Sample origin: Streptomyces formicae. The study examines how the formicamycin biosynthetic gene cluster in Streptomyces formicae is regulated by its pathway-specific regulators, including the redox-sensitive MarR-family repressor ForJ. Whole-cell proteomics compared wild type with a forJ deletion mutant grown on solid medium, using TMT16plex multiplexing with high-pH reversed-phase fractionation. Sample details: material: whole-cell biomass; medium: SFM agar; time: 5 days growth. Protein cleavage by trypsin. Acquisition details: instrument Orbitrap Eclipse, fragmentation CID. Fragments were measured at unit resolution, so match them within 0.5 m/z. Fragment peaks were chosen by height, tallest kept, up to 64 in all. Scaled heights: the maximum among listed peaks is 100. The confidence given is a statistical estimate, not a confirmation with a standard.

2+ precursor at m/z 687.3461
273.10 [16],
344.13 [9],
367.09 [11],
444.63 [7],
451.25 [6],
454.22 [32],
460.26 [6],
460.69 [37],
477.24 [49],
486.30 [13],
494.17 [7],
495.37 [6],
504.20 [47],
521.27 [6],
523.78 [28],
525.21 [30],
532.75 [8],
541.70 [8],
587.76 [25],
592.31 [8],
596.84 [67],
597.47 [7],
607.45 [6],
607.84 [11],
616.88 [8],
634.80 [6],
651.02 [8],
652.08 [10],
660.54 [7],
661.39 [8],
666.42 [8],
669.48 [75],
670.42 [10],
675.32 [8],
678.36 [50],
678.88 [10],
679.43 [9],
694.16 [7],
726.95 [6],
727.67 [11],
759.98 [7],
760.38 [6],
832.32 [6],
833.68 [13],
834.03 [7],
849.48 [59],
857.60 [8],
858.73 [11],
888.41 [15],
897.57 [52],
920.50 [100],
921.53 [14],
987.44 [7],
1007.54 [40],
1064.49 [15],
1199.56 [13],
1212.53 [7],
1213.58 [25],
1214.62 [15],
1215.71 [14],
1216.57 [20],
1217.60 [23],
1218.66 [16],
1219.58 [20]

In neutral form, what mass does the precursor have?
1372.678 Da, which is the difference m/z − 1.00728 multiplied by 2.

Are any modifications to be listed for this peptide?
Yes. Mods: a TMTpro tag on the N-terminus.

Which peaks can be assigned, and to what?
367.09 y3+
454.22 y4+
521.27 b2+
525.21 y5+
592.31 b3+
661.39 b4-H2O+
678.36 prec-H2O++
849.48 b6+
920.50 b7+
921.53 b7+ iso1
1007.54 b8+
1064.49 b9+

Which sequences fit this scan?
(tmtpro)-TDASGLASGQY
Match probability: 0.99

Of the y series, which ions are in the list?
y3, y4 and y5.

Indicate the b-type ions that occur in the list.
b2, b3, b6, b7, b8 and b9.